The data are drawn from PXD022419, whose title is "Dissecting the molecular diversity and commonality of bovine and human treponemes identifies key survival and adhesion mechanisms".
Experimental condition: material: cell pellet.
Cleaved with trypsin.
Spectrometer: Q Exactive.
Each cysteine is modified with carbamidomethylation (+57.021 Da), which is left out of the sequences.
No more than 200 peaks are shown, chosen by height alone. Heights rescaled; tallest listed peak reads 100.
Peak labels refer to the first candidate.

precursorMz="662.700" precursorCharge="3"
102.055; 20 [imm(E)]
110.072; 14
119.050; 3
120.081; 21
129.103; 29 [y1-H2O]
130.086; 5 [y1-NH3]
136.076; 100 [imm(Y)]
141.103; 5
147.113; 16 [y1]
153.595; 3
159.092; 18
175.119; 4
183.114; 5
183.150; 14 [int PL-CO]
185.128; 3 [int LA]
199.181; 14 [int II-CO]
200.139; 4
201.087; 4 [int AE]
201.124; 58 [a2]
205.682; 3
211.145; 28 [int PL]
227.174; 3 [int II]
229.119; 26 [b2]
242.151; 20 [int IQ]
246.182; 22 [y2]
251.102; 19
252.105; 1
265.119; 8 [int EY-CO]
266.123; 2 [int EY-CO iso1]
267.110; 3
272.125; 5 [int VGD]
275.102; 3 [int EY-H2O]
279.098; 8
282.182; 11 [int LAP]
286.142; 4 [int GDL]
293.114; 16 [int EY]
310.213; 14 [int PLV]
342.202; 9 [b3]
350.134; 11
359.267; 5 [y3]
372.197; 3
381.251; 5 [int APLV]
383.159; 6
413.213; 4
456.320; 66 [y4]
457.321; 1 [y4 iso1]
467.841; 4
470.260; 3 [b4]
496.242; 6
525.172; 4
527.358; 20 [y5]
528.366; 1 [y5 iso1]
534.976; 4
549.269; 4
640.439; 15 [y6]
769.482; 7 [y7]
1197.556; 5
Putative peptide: DIIQVGDLAEYELAPLVK
Confidence in the match: very high, 99%
Calculated monoisotopic mass: 1985.0721 Da | Explained intensity: 78% | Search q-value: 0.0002 | Source protein: Uncharacterized protein (HMPREF9195_00387, A0AA87NRP8) | Residues: 169-186 | Order not shown by the fragments: D1-I2, V5-Y11